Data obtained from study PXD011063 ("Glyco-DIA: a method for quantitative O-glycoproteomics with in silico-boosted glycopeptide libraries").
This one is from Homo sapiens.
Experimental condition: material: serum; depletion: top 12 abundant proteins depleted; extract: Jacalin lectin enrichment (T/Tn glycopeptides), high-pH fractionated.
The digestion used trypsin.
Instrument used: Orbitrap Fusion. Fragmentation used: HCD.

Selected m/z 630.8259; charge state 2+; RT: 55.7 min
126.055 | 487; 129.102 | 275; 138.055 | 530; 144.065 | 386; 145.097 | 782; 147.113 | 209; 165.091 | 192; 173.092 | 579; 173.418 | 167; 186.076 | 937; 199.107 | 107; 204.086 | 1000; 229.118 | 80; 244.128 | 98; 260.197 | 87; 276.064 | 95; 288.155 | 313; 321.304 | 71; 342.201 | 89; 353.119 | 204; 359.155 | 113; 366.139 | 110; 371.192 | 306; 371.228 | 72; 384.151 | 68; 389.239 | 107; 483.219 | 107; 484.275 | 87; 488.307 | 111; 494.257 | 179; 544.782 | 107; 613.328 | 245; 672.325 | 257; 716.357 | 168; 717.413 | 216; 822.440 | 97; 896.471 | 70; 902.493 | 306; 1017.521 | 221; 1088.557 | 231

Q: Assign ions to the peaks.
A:
* 147.113 = y1+ +K
* 260.197 = y2+ +I
* 389.239 = y3+ +E
* 488.307 = y4+ +V
* 717.413 = y6+ +TQ
* 902.493 = y8+ +GQ
* 1017.521 = y9+ +D
* 1088.557 = y10+ +A
* 544.782 = y10++
* 173.092 = b2+ +TA
* 244.128 = b3+ +A
* 359.155 = b4+ +D
* 129.102 = y1-H2O+
* 371.228 = y3-H2O+
* 145.097 = a2+
* 342.201 = internal VEI

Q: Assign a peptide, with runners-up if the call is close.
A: TAADGQTQVEIK
Match confidence: 0.99